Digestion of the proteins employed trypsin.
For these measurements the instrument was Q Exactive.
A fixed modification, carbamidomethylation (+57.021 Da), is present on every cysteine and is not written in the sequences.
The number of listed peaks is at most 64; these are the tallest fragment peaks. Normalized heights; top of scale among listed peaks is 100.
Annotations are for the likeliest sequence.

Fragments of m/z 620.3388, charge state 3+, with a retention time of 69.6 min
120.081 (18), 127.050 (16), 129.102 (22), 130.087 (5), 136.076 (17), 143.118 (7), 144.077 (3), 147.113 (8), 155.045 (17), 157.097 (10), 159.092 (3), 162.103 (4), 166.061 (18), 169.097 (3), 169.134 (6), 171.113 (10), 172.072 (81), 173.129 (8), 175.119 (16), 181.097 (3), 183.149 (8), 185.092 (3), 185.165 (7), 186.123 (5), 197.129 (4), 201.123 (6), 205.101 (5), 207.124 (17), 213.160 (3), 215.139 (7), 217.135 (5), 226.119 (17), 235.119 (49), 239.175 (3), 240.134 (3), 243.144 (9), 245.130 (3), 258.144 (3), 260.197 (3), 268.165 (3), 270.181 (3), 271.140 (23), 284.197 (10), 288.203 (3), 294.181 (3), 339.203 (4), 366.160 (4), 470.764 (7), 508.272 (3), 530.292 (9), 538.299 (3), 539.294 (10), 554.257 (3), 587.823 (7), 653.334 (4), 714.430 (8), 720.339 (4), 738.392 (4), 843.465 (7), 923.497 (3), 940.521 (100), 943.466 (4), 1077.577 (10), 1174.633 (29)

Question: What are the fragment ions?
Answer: 940.52 y(8), 172.07 b(2), 235.12 PH internal, 1174.63 y(10), 271.14 b(3), 207.12 PH-CO internal, 155.05 b(2)-NH3, 175.12 y(1), 1077.58 y(9), 284.20 LGL internal, 539.29 y(9)^2, 171.11 LG internal, 530.29 y(9)-H2O^2, 243.14 a(3), 714.43 y(6), 143.12 LG-CO internal, 470.76 y(8)^2, 587.82 y(10)^2, 185.17 VL-CO internal, 843.47 y(7), 217.14 LM-CO internal, 738.39 y(13)^2, 653.33 y(11)^2, 366.16 MPH internal, 923.50 y(8)-NH3, 270.18 VLG internal, 554.26 PENNV internal, 213.16 VL internal, 144.08 a(2), 288.20 y(2), 245.13 LM internal

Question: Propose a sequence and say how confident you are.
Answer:
1. GNVLGLMPHPENNVVIR, 99%

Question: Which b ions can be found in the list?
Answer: b2 and b3.